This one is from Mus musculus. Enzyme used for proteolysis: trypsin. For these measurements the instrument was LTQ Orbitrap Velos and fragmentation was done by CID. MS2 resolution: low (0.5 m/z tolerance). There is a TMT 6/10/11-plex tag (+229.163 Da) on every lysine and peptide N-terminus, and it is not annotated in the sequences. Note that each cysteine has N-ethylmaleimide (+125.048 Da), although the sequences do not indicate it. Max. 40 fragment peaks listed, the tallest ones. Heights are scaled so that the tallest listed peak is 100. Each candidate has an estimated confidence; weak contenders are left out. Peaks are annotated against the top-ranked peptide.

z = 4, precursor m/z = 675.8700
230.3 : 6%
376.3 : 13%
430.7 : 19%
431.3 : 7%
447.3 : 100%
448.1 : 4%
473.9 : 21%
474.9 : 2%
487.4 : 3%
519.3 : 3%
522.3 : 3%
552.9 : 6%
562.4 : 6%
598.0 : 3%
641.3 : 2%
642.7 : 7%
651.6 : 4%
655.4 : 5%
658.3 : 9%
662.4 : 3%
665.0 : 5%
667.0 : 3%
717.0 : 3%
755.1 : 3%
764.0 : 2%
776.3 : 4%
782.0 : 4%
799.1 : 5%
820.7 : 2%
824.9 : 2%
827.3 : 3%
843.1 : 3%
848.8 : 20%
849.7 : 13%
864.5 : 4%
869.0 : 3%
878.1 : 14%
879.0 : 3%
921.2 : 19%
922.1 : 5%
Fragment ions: 376.3 y1 +K, 473.9 y4^2 +CWR, 667.0 y8^2, 799.1 y10^2 +YT, 864.5 y11^2 +M, 921.2 y12^2 +I, 430.7 b4^2, 764.0 b10^2, 820.7 b11^2 +L, 878.1 b12^2 +D, 658.3 y8-H2O^2 or y8-NH3^2
Possible sequences: {"KGTDIMYTGTLDCWRK": "confident"}
Formula: C112[13C]12H197N26[15N]3O33S2
Calculated mass: 2699.4384 Da
Precursor mass error: +4.6 ppm
Matched intensity: 32%
Cleavages seen: 8 of 15
Source protein: ADP/ATP translocase 2 (Slc25a5, P51881)
Position in protein: 245-260
Taxon: Mus musculus
Observed mass: 2699.451 Da
Residues the ladder does not order: K1-D4, Y7-T8, G9-T10, C13-R15